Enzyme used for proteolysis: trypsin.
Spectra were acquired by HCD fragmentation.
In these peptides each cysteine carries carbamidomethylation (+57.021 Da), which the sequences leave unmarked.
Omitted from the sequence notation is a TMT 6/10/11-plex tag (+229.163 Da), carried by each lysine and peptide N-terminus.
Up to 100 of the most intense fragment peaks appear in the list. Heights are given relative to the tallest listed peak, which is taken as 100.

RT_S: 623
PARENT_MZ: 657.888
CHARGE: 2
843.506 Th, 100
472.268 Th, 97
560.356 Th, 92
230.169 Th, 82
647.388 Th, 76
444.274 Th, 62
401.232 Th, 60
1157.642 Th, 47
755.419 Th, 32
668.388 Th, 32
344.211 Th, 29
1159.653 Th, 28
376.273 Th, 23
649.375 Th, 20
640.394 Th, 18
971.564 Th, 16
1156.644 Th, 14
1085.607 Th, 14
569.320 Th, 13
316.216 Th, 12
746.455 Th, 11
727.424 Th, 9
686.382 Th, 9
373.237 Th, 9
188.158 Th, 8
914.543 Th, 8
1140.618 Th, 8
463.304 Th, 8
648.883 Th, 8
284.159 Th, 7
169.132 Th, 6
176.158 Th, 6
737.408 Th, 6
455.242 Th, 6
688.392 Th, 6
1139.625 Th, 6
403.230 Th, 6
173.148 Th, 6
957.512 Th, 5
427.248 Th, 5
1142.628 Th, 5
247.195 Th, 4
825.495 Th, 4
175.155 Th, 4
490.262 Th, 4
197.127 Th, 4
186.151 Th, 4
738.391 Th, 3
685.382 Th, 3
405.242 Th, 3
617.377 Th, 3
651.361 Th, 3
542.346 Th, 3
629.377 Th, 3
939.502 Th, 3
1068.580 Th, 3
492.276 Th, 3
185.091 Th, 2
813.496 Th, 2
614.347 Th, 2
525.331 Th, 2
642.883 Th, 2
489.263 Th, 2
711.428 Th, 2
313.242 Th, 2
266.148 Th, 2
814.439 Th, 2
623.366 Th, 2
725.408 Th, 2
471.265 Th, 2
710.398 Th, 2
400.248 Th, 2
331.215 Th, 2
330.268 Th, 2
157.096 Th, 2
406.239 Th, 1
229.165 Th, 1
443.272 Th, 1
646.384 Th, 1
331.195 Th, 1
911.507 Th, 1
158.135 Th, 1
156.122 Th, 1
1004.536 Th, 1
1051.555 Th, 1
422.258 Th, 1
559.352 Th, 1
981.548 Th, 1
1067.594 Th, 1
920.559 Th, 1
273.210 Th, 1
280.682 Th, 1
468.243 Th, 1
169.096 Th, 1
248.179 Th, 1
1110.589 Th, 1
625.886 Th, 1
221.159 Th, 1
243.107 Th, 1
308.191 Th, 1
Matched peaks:
y1 +K	376.273
y2 +S	463.304
y3 +P	560.356
y4 +S	647.388
y5 +V	746.455
y6 +P	843.506
y6^2	422.258
y7 +A	914.543
y8 +G	971.564
b1 +N	344.211
b2 +G	401.232
b3 +A	472.268
b4 +P	569.320
b5 +V	668.388
b6 +S	755.419
b8 +PS	939.502
y3-H2O	542.346
y4-H2O	629.377
y6-H2O	825.495
b3-NH3	455.242
b5-NH3	651.361
b6-H2O	737.408
b6-NH3	738.391
a1	316.216
a2	373.237
a3	444.274
a5	640.394
a6	727.424
a8	911.507
precursor-H2O^2	648.883
precursor-NH3^2	649.375
SP-CO internal	157.096
AP internal	169.096
PV-CO internal	169.132
SP internal	185.091
PV internal	197.127
PVS-H2O internal	266.148
PVS internal	284.159
PVSPS internal	468.243
cleaved tag	230.169
Interpretation: NGAPVSPSK
Confidence in the match: very high, 99%
Not ruled out: none in contention
Modified residues: only the fixed ones; Molecular formula: C52[13C]8H101N13[15N]2O17; Calculated monoisotopic mass: 1313.7709 Da; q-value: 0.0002